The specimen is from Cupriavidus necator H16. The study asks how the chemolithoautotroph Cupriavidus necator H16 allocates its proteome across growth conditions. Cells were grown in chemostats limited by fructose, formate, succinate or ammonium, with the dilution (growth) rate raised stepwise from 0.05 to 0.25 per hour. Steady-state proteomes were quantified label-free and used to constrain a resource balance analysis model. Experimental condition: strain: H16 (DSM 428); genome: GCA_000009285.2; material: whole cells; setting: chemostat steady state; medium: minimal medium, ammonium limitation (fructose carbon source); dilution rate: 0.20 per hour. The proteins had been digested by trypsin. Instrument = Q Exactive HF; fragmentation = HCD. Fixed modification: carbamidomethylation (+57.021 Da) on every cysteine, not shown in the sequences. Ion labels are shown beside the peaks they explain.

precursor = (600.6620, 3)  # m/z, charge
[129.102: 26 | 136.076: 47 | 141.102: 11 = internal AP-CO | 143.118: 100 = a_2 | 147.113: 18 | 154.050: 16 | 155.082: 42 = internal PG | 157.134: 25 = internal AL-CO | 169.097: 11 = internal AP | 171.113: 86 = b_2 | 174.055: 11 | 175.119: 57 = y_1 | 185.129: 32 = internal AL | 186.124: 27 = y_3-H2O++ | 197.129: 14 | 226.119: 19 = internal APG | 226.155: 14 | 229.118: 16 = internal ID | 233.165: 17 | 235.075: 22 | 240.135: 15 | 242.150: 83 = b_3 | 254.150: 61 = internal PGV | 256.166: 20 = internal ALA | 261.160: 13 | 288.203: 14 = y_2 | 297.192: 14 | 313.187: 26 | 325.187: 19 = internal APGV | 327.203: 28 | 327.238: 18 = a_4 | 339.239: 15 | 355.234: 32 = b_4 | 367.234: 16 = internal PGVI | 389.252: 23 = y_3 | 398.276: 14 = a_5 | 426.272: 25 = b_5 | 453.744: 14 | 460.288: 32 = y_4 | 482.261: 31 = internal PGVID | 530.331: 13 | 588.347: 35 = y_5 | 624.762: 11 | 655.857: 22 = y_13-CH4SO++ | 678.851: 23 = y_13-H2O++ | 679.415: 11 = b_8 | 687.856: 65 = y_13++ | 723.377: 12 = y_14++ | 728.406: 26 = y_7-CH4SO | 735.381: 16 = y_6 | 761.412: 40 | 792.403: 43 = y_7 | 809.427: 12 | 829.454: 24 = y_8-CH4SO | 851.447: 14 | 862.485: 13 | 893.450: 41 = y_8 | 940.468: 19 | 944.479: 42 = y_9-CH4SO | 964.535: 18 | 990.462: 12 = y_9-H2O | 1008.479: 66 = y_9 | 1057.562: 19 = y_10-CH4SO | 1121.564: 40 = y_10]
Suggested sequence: AVALAPGVIDTGM(ox)QATIR
Assignment confidence: 0.99
Formula: C77H134N22O25S; Calculated mass: 1798.9611 Da; Share of listed intensity explained: 74%; Cleavages seen: 14 of 17; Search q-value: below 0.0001; Organism: Cupriavidus necator; Measured neutral mass: 1798.964 Da